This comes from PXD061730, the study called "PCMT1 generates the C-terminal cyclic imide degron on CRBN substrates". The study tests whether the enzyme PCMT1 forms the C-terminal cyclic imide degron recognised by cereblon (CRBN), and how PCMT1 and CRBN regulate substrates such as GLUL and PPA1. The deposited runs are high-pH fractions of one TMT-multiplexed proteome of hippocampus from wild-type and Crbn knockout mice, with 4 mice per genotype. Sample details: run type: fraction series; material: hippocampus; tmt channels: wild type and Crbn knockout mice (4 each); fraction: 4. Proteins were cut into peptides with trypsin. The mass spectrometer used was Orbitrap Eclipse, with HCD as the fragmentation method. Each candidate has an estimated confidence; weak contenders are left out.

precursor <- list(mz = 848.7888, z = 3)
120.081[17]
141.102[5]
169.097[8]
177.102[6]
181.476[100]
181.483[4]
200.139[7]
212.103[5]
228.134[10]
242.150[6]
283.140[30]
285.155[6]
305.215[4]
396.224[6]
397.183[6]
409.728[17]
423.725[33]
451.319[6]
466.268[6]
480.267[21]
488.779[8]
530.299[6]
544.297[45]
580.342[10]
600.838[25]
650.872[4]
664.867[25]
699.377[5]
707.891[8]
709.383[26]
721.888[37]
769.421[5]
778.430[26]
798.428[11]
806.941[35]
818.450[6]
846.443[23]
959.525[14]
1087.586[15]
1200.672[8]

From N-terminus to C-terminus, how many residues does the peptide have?
The peptide is 20 residues long.

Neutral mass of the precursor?
2543.345 Da = 3 × (m/z − 1.00728).

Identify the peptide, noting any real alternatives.
(tmtpro)-FQEHLQLQNLGINPANIGFS
Match confidence: high

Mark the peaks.
Imm-F at 120.08, internal PA-CO at 141.10, internal PA at 169.10, internal NL-CO at 200.14, internal NP at 212.10, internal NL at 228.13, internal LQ at 242.15, internal NPA at 283.14, internal NLG at 285.16, tag ion at 305.22, internal INPA at 396.22, internal NPAN at 397.18, b4 2+ at 423.73, b5 2+ at 480.27, b6 2+ at 544.30, b2 at 580.34, b7 2+ at 600.84, b8 2+ at 664.87, b3 at 709.38, b9 2+ at 721.89, b10-H2O 2+ at 769.42, b10 2+ at 778.43, b11-NH3 2+ at 798.43, b11 2+ at 806.94, a4 at 818.45, b4 at 846.44, b5 at 959.53, b6 at 1087.59, b7 at 1200.67

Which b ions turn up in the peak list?
b2, b3, b4, b5, b6, b7, b8, b9, b10 and b11.